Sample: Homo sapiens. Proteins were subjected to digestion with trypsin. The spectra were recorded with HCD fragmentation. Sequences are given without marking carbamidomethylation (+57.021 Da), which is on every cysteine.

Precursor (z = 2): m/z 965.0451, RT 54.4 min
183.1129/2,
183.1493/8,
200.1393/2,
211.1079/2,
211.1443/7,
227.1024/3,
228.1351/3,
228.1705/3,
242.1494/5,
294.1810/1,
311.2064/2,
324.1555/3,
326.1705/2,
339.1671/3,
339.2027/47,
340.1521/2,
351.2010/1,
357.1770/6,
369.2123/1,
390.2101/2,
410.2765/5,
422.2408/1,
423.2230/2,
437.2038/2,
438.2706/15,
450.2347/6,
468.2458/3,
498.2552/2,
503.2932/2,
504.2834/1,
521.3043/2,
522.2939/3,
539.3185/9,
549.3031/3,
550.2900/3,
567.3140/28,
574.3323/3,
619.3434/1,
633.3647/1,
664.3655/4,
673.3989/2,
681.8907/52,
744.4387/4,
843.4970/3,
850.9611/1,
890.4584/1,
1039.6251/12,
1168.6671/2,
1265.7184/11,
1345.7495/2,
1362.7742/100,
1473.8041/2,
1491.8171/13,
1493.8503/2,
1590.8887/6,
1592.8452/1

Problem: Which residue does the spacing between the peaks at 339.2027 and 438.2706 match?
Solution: Measured gap 99.0679 versus residue mass 99.0684: a match to valine (V).

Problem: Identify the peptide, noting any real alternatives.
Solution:
1. PLQVEPPEPVVAVALGASR (very strong)

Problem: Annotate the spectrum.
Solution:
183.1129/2 ?,
183.1493/8 a2+,
200.1393/2 internal QV-CO,
211.1079/2 ?,
211.1443/7 b2+,
227.1024/3 internal EP,
228.1351/3 internal QV,
228.1705/3 ?,
242.1494/5 internal LQ,
294.1810/1 ?,
311.2064/2 a3+,
324.1555/3 internal EPP,
326.1705/2 internal VEP,
339.1671/3 internal QVE-H2O,
339.2027/47 b3+,
340.1521/2 ?,
351.2010/1 ?,
357.1770/6 internal QVE,
369.2123/1 ?,
390.2101/2 y4+,
410.2765/5 a4+,
422.2408/1 ?,
423.2230/2 internal VEPP,
437.2038/2 ?,
438.2706/15 b4+,
450.2347/6 ?,
468.2458/3 ?,
498.2552/2 ?,
503.2932/2 y5+,
504.2834/1 ?,
521.3043/2 ?,
522.2939/3 internal PEPVV,
539.3185/9 a5+,
549.3031/3 b5-H2O+,
550.2900/3 b5-NH3+,
567.3140/28 b5+,
574.3323/3 y6+,
619.3434/1 internal PPEPVV,
633.3647/1 y13++,
664.3655/4 b6+,
673.3989/2 y7+,
681.8907/52 y14++,
744.4387/4 y8+,
843.4970/3 y9+,
850.9611/1 ?,
890.4584/1 b8+,
1039.6251/12 y11+,
1168.6671/2 y12+,
1265.7184/11 y13+,
1345.7495/2 y14-NH3+,
1362.7742/100 y14+,
1473.8041/2 y15-H2O+,
1491.8171/13 y15+,
1493.8503/2 ?,
1590.8887/6 y16+,
1592.8452/1 ?

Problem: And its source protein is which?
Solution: Mucosal addressin cell adhesion molecule 1 (MADCAM1, Q13477), residues 25 to 43.